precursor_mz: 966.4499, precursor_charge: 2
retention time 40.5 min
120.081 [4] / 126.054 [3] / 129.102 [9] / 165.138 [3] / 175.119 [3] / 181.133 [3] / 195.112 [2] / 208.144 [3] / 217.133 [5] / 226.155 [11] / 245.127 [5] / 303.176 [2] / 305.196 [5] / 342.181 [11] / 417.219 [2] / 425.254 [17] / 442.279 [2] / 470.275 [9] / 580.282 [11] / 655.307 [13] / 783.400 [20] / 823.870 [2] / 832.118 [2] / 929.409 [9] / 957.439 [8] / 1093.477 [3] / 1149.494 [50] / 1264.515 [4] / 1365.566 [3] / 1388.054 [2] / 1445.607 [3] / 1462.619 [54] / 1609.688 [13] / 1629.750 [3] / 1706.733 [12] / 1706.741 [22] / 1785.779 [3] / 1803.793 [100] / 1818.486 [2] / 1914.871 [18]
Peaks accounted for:
m/z 175.12: y1 +R
m/z 303.18: y2 +Q
m/z 417.22: y3 +N
m/z 580.28: y4 +Y
m/z 929.41: y7 +GYE
m/z 1149.49: y9 +GY
m/z 1264.52: y10 +D
m/z 1365.57: y11 +T
m/z 1462.62: y12 +P
m/z 1609.69: y13 +F
m/z 1706.74: y14 +P
m/z 1803.79: y15 +P
m/z 226.16: b2 +KP
m/z 470.28: b4 +PF
m/z 783.40: b7 +PTD
m/z 1785.78: y15-H2O
m/z 208.14: b2-H2O
m/z 305.20: b3-H2O
m/z 442.28: a4
m/z 957.44: prec-H2O 2+
m/z 195.11: int PP
m/z 217.13: int PF-CO
m/z 245.13: int PF
m/z 342.18: int PPF
m/z 655.31: int PPFPTD
m/z 120.08: immonium F
Match: KPPFPTDGYGYEYNQR
Est. probability: 0.99
Matched intensity: 82% | Backbone bonds with an ion: 12 of 15 | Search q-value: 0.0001 | Order taken from the database: G8-Y9, G10-E12

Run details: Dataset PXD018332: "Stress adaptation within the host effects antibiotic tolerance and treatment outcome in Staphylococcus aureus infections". Organism of origin: Staphylococcus aureus. The study asks how host-mediated stress (acidic pH, neutrophils, murine abscesses) and antibiotic treatment promote antibiotic-tolerant persisters in Staphylococcus aureus. Proteomics of insoluble protein fractions was used to link protein aggregation with dormancy and regrowth. Recorded for this sample: extract: insoluble protein fraction, trypsin digest. The protease here was trypsin. For these measurements the instrument was Q Exactive.